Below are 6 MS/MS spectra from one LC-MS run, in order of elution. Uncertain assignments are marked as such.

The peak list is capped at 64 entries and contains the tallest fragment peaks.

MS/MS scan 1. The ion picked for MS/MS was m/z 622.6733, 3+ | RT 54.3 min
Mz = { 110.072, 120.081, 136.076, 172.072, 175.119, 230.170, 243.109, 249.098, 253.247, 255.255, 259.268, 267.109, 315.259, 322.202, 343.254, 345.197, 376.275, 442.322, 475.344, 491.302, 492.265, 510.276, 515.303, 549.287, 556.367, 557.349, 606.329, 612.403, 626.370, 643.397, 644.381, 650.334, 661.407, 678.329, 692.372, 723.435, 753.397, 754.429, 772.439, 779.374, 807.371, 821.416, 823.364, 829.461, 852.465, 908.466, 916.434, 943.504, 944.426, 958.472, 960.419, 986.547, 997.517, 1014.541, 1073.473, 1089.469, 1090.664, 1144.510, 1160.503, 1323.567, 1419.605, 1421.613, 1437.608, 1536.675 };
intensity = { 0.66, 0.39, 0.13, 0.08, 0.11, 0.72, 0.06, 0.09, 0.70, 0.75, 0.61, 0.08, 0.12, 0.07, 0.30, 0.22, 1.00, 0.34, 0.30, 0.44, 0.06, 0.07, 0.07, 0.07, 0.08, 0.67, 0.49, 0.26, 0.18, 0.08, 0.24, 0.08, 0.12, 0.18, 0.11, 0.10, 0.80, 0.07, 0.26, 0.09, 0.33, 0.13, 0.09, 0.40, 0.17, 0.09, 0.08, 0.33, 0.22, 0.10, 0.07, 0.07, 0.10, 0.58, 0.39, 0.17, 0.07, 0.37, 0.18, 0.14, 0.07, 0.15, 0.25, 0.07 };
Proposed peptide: (tmt)-IVN(deam)SQGNAVFDDK(tmt)
P(correct): 0.98
Chemical formula: C76[13C]8H134N18[15N]2O27 | Theoretical neutral mass: 1864.9936 Da
Peak identities: {"376.275": "y1", "491.302": "y2", "606.329": "y3", "753.397": "y4", "852.465": "y5", "343.254": "b1", "442.322": "b2", "557.349": "b3", "644.381": "b4", "772.439": "b5", "829.461": "b6", "943.504": "b7", "1014.541": "b8", "510.276": "y7-H2O++", "626.370": "b4-H2O", "754.429": "b5-H2O", "997.517": "b8-NH3", "315.259": "a1", "986.547": "a8", "172.072": "internal GN", "243.109": "internal GNA", "120.081": "F immonium", "230.170": "whole tag"}

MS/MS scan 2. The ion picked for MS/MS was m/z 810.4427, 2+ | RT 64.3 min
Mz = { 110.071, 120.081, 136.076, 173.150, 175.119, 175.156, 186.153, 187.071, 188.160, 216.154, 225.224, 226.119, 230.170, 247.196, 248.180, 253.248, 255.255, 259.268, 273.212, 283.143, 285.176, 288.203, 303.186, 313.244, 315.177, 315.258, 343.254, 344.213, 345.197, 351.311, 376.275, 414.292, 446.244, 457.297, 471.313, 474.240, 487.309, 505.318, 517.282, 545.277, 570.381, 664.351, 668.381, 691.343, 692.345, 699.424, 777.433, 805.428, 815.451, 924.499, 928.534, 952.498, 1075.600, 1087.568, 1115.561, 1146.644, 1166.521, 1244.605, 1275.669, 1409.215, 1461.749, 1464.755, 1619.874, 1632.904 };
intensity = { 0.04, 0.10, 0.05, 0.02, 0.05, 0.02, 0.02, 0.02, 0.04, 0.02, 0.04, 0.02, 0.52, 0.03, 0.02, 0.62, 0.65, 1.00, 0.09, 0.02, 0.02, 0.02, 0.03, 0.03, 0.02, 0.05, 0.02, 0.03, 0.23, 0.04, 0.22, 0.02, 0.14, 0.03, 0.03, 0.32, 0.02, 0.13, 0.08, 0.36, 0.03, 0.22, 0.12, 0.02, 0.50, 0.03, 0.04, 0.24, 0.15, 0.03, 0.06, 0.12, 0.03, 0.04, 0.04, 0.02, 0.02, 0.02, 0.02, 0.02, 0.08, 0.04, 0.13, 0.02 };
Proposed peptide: (tmt)-DEAFIFYEK(tmt)
P(correct): 0.99
Chemical formula: C72[13C]8H116N12[15N]2O21 | Theoretical neutral mass: 1618.8649 Da
Peak identities: {"376.275": "y1", "505.318": "y2", "668.381": "y3", "815.451": "y4", "928.534": "y5", "1075.600": "y6", "1146.644": "y7", "345.197": "b1", "474.240": "b2", "545.277": "b3", "692.345": "b4", "805.428": "b5", "952.498": "b6", "1115.561": "b7", "1244.605": "b8", "487.309": "y2-H2O", "446.244": "a2", "517.282": "a3", "664.351": "a4", "777.433": "a5", "924.499": "a6", "1087.568": "a7", "1619.874": "parent", "120.081": "F immonium", "136.076": "Y immonium", "230.170": "whole tag"}

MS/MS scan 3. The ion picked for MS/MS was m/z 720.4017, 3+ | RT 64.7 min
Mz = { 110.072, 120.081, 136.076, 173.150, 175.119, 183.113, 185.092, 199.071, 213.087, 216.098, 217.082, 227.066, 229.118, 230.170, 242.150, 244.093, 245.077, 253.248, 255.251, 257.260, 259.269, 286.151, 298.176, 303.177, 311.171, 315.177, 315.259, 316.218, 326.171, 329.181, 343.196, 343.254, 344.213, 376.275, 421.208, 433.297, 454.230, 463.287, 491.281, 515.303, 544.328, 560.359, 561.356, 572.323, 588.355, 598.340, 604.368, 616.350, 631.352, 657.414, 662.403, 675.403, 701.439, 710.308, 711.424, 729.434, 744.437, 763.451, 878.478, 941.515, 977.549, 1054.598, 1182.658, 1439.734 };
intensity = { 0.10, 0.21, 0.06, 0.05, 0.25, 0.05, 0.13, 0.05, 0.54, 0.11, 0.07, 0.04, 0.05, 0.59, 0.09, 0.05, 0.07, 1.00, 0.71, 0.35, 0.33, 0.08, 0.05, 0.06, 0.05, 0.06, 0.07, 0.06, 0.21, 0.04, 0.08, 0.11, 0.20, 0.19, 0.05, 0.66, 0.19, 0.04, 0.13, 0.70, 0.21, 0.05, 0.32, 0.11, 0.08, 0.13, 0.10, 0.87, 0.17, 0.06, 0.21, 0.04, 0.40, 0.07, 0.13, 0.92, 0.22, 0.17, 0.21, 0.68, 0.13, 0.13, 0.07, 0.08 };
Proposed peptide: (tmt)-IGDTIPDLQVDTTQGK(tmt)
P(correct): 0.99
Chemical formula: C88[13C]8H161N21[15N]2O32 | Theoretical neutral mass: 2158.1887 Da
Peak identities: {"376.275": "y1", "433.297": "y2", "561.356": "y3", "662.403": "y4", "763.451": "y5", "878.478": "y6", "977.549": "y7", "343.254": "b1", "515.303": "b3", "616.350": "b4", "729.434": "b5", "941.515": "b7", "1054.598": "b8", "1182.658": "b9", "544.328": "y3-NH3", "598.340": "b4-H2O", "711.424": "b5-H2O", "315.259": "a1", "588.355": "a4", "701.439": "a5", "185.092": "internal PD-CO", "199.071": "internal DT-H2O", "213.087": "internal PD", "217.082": "internal DT", "229.118": "internal DL", "242.150": "internal LQ", "326.171": "internal IPD", "454.230": "internal PDLQ", "230.170": "whole tag"}

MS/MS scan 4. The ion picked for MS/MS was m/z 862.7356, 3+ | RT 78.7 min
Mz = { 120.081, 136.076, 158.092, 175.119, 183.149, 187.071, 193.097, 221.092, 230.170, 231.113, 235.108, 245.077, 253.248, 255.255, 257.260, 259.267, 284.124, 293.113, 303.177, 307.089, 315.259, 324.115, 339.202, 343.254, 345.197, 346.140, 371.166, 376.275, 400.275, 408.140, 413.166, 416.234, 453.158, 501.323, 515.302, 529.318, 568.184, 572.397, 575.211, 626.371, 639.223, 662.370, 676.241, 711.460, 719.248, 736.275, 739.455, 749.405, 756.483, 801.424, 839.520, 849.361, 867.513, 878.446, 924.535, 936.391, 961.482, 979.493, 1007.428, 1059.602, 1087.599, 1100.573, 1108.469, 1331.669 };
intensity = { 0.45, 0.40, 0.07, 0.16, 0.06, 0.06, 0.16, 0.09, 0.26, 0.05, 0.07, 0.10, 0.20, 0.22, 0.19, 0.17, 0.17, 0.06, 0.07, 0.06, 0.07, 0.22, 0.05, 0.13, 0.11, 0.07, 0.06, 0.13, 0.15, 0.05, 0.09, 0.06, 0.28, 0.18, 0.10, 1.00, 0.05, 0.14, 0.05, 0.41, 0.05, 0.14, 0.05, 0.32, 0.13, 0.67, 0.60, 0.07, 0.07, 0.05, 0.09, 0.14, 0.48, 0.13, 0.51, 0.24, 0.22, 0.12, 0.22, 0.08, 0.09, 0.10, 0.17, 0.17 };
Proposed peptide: not identified

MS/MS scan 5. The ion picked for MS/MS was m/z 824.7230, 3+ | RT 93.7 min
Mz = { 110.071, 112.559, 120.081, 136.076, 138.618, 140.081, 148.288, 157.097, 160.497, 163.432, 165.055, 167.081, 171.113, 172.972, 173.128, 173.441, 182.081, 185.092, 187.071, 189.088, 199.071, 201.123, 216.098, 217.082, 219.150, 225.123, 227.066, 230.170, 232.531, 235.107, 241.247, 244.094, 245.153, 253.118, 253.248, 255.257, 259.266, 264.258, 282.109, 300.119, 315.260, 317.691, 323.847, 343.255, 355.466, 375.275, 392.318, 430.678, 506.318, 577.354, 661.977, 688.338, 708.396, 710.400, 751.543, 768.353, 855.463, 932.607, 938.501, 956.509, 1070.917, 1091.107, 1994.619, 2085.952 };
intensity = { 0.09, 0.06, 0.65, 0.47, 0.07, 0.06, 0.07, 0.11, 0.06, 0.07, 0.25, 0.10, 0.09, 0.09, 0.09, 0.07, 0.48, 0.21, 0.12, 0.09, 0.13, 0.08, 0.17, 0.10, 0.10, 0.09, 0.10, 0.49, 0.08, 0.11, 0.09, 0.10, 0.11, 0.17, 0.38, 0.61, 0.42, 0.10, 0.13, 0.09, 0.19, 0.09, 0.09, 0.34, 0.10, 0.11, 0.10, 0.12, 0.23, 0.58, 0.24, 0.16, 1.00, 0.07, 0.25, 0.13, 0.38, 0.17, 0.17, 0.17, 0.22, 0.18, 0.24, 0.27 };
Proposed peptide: (tmt)-IYAMFTNTDESTFDPSIGAY
P(correct): 0.90
Chemical formula: C109[13C]4H163N22[15N]O37S | Theoretical neutral mass: 2471.1405 Da
Peak identities: {"182.081": "y1", "253.118": "y2", "343.255": "b1", "506.318": "b2", "577.354": "b3", "708.396": "b4", "855.463": "b5", "956.509": "b6", "235.107": "y2-H2O", "938.501": "b6-H2O", "315.260": "a1", "282.109": "internal DPS-H2O", "300.119": "internal DPS", "120.081": "F immonium", "136.076": "Y immonium", "230.170": "whole tag"}

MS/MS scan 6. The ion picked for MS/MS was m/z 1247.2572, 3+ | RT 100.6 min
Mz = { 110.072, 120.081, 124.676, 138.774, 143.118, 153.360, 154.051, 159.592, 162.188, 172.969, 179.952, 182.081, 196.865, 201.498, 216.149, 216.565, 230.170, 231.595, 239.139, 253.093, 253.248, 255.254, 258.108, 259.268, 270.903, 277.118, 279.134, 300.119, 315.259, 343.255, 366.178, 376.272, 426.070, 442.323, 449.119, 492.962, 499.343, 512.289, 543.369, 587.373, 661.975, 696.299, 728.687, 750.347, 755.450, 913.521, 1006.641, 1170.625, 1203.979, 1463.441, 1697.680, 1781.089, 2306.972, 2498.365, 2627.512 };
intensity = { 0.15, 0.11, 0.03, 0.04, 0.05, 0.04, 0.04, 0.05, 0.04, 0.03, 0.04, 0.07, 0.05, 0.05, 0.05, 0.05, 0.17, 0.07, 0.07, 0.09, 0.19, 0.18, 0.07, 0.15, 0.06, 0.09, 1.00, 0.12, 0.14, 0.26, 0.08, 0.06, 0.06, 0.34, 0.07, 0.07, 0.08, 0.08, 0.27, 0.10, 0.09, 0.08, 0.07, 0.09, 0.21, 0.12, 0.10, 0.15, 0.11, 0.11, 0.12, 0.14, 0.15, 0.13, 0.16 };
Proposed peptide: [+229.1629]-LVTPDGTQEFEC[+45.9877]PSDVYILDHAEEVGIDLPY
P(correct): 0.90
Peak identities: {"182.081": "y1", "279.134": "y2", "343.255": "b1", "442.323": "b2", "543.369": "b3", "755.450": "b5", "913.521": "b7", "1170.625": "b9", "315.259": "a1", "253.093": "internal DH", "258.108": "internal QE", "277.118": "internal EF", "300.119": "internal PSD", "366.178": "internal LDH", "449.119": "internal C[+45.9877]PSD", "110.072": "H immonium", "120.081": "F immonium", "230.170": "whole tag"}

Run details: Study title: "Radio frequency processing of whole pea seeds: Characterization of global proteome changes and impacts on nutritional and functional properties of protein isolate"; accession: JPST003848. organism=Lathyrus oleraceus subsp. oleraceus. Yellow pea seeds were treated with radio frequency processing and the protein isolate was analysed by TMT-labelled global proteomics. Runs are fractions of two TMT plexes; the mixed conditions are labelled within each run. Sample details: material: seed protein isolate. Digested with trypsin. Acquired on Q Exactive.